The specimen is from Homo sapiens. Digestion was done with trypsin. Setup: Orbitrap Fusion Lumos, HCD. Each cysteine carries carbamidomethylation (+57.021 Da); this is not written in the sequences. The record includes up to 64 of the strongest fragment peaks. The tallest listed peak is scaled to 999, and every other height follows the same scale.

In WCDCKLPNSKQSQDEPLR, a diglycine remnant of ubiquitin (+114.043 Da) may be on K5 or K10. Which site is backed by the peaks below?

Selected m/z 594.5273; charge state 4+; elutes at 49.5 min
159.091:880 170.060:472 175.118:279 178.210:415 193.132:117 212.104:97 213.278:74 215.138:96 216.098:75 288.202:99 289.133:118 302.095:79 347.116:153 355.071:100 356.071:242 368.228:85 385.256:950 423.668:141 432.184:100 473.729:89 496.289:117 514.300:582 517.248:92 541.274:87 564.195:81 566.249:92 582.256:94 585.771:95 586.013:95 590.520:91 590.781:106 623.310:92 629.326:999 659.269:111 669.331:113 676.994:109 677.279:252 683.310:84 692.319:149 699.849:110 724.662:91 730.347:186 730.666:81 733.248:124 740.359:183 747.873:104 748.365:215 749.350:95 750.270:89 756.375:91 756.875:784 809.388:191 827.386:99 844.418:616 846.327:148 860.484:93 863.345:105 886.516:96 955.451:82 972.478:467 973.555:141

Result: site K10, WCDCKLPNSK(gg)QSQDEPLR. What is seen for b(6)^2 at 432.184, y(12)^2 at 756.875 and b(6) at 863.345 fits K10 and does not fit K5.

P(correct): 0.99
Marked peaks:
m/z 159.091: immonium W
m/z 175.118: y(1)
m/z 193.132: y(3)^2
m/z 212.104: internal PN
m/z 216.098: internal QS
m/z 288.202: y(2)
m/z 289.133: internal CK
m/z 347.116: b(2)
m/z 368.228: y(3)-17
m/z 385.256: y(3)
m/z 423.668: b(6)-17^2
m/z 432.184: b(6)^2
m/z 496.289: y(4)-18
m/z 514.300: y(4)
m/z 517.248: internal DCKL
m/z 541.274: internal PNSK(gg)
m/z 629.326: y(5)
m/z 669.331: internal PNSK(gg)Q
m/z 676.994: y(16)^3
m/z 730.347: y(17)^3
m/z 733.248: b(5)-17
m/z 740.359: y(6)-17
m/z 747.873: y(12)-18^2
m/z 748.365: y(12)-17^2
m/z 750.270: b(5)
m/z 756.875: y(12)^2
m/z 827.386: y(7)-17
m/z 844.418: y(7)
m/z 846.327: b(6)-17
m/z 863.345: b(6)
m/z 955.451: y(8)-17
m/z 972.478: y(8)